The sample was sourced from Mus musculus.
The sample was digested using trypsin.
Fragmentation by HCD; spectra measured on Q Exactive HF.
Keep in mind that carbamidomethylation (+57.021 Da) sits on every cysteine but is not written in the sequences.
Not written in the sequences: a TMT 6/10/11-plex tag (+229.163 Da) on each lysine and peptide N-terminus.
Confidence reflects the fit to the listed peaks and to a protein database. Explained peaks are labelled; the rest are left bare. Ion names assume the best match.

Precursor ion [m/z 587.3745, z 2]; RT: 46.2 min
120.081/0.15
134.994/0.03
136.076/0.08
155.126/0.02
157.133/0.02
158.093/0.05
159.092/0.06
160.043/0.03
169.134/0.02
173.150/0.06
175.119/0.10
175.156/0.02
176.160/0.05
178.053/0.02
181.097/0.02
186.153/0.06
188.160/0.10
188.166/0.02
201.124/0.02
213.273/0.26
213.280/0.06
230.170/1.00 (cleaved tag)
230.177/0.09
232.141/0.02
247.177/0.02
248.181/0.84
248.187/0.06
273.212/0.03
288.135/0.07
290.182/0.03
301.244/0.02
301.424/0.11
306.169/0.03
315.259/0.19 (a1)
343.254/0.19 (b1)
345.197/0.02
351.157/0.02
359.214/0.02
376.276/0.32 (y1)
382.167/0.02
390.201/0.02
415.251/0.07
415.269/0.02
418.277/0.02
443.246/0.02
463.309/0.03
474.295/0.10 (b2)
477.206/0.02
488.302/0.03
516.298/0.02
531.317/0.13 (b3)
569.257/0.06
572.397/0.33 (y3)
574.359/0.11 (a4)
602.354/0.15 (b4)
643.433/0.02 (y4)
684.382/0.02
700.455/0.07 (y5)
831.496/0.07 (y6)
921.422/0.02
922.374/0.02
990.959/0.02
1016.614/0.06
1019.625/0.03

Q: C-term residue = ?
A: Lysine (K).

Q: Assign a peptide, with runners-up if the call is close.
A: LMGAPVK
Confidence: confident, 98%

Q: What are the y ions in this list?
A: y1, y3, y4, y5 and y6.